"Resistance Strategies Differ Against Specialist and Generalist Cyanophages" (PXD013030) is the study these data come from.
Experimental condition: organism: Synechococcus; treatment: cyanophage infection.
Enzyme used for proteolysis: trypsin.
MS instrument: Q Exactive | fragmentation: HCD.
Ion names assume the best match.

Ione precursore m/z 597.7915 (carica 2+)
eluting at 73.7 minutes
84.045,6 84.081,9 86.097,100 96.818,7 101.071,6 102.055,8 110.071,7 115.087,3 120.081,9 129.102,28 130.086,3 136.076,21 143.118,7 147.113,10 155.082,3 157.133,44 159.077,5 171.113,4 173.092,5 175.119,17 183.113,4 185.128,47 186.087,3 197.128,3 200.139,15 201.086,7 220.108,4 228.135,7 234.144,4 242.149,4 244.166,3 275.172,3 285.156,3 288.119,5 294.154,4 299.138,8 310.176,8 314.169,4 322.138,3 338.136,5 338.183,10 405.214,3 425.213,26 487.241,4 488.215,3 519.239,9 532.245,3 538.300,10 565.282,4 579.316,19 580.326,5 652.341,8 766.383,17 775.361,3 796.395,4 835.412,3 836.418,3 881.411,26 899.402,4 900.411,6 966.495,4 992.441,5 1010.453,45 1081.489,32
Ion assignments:
* 86.097 = imm(L/I)
* 185.128 = b2
* 1010.453 = y8
* 157.133 = a2
* 1081.489 = y9
* 881.411 = y7
* 425.213 = y3
* 136.076 = imm(Y)
* 175.119 = y1
* 766.383 = y6
* 200.139 = internal-NL-CO
* 338.183 = y2
* 538.300 = y4
* 652.341 = y5
* 102.055 = imm(E)
* 201.086 = internal-AE
* 228.135 = internal-NL
* 84.045 = imm(E-H2O)
* 173.092 = internal-AE-CO
* 992.441 = y8-H2O
* 314.169 = b3
* 532.245 = y9-H2O(2+)
Candidate sequences:
  IAEDNNLSYR: high
PTMs: none; Error: +0.7 ppm; Explained intensity: 66%; Bond coverage: 9 of 9; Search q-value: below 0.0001; Measured neutral mass: 1193.568 Da